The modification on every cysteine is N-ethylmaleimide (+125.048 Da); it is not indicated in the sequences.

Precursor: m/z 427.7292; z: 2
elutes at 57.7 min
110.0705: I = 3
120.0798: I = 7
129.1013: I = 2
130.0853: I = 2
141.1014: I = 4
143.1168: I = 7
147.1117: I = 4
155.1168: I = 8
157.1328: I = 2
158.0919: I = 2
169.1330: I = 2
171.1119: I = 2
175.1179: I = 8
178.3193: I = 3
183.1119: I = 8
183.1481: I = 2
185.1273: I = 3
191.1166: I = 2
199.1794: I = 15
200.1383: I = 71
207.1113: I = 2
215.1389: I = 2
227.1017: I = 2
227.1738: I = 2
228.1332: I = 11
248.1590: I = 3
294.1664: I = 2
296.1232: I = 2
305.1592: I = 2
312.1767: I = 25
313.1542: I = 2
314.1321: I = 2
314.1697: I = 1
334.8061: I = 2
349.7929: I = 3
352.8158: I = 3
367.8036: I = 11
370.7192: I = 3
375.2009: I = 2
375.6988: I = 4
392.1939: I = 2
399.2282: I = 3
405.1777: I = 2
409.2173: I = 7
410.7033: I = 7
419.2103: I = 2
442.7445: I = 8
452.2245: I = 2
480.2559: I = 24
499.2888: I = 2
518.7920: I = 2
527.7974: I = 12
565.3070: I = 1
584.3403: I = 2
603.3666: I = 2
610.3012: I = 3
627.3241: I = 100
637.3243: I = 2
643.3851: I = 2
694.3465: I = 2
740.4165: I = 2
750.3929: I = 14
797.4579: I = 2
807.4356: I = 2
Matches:
1) NIFASFR: near certain
Modifications: none; Formula: C40H59N11O10; Mass error: -0.9 ppm; Intensity explained: 54%; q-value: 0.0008; Protein: RHTO0S02e07426g1_1 (RHTO0S_02e07426g, A0A061AGY7); Location: 8-14; Protein's organism: Rhodotorula toruloides
Annotated peaks: 120.0798 -> F immonium; 158.0919 -> y1-NH3; 175.1179 -> y1; 200.1383 -> a2; 228.1332 -> b2; 305.1592 -> y2-NH3; 314.1697 -> y5²⁺; 375.2009 -> b3; 392.1939 -> y3-NH3; 409.2173 -> y3; 419.2103 -> precursor-NH3²⁺; 480.2559 -> y4; 610.3012 -> y5-NH3; 627.3241 -> y5; 740.4165 -> y6

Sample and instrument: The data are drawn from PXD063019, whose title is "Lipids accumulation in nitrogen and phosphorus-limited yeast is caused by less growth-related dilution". Species listed for the study: Yarrowia lipolytica and Rhodotorula toruloides. Experimental condition: strain: IFO0880; material: cells; method: label-free data-dependent acquisition, Orbitrap Fusion Lumos. Digest: trypsin. Dissociation method: HCD.